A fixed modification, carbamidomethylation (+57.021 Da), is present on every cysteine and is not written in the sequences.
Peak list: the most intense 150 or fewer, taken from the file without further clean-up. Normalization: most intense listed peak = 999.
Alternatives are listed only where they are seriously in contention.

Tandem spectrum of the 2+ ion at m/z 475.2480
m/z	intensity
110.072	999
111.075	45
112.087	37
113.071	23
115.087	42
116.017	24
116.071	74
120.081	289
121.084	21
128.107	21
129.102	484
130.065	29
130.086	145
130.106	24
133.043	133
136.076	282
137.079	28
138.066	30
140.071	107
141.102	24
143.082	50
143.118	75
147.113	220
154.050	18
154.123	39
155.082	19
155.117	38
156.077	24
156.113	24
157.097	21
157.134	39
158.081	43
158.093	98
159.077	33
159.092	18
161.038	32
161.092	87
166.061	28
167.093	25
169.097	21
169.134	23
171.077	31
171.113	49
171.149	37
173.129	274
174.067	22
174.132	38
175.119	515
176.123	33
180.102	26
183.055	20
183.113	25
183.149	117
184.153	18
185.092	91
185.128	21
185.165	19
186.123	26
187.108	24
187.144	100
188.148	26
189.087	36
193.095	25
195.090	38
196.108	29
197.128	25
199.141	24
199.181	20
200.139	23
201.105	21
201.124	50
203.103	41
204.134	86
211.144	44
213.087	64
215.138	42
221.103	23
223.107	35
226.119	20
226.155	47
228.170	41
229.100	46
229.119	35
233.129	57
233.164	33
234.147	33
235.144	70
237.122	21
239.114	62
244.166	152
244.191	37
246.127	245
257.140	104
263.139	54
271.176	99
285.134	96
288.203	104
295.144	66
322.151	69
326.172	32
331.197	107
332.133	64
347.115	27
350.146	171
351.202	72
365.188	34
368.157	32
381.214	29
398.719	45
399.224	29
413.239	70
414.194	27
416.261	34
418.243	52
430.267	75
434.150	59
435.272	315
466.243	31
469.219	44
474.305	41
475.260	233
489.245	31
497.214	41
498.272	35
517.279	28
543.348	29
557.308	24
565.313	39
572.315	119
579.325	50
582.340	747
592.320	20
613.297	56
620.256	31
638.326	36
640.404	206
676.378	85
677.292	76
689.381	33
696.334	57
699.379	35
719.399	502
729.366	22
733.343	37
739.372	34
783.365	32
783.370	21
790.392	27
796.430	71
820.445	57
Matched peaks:
imm. H 110.07
imm. H M+1 111.08
imm. R-NH3 112.09
imm. F 120.08
imm. F M+1 121.08
y1-NH3 158.09
y1 175.12
y1 M+1 176.12
a2 203.10
b2-H2O 213.09
int(TH-H2O) 221.10
int(TH) 239.11
int(HF-CO) 257.14
y2-NH3 271.18
int(HF) 285.13
y2 288.20
int(FF) 295.14
b3-H2O 350.15
b3 368.16
y3-NH3 418.24
y3 435.27
precursor-H2O^2+ 466.24
b4-H2O 497.21
y4-NH3 565.31
y4 582.34
y5 719.40
y6 820.45
Proposed peptide: ETHFFLR - 0.99
Mods: none
Chemical formula: C45H64N12O11
Error: -0.3 ppm
Matched intensity: 40%
Bond coverage: 6 of 6
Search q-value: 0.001
Measured neutral mass: 948.481 Da

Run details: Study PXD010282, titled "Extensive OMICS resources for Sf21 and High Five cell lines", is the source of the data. The study covers Spodoptera frugiperda and Trichoplusia ni. The sample: strain: Sf21; material: cells; extract: tryptic peptides, high pH reversed-phase prefractionated; method: MaxQuant Andromeda peak list, HCD FTMS. Protease for the digest: trypsin. Charge deconvolution was applied to those fragments whose charge was readable.